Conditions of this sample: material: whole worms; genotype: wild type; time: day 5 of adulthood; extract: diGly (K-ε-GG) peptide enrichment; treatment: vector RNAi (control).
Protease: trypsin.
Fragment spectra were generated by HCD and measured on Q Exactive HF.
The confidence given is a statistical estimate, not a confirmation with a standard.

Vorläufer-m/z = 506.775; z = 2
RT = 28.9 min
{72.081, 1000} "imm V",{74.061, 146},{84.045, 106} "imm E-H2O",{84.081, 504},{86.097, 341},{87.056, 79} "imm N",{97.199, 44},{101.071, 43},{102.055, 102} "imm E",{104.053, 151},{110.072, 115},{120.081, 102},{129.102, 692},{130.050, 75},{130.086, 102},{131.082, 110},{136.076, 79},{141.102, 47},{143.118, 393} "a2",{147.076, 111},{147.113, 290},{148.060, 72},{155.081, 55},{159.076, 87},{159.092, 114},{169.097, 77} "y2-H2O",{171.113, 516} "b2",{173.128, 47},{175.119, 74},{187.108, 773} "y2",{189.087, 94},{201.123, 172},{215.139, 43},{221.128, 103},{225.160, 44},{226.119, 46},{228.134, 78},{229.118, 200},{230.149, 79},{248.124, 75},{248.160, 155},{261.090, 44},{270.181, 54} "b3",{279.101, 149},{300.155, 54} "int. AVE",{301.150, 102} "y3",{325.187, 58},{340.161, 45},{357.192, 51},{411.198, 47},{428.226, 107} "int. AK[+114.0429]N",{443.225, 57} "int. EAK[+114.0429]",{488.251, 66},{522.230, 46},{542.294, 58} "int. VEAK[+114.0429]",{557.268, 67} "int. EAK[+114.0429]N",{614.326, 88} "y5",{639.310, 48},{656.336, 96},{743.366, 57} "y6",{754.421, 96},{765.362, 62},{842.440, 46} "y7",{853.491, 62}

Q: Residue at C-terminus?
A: Alanine, i.e. A.

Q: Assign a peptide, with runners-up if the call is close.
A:
- VAVEAK[+114.0429]NPA (confident)

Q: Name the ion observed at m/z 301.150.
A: Assignment for m/z 301.150: y3, i.e. the last 3 residues (NPA), charge 1+.

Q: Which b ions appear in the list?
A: b2 and b3.

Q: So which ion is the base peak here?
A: The m/z 72.081 peak is imm V, meaning the immonium ion of valine.

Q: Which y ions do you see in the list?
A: y2, y3, y5, y6 and y7.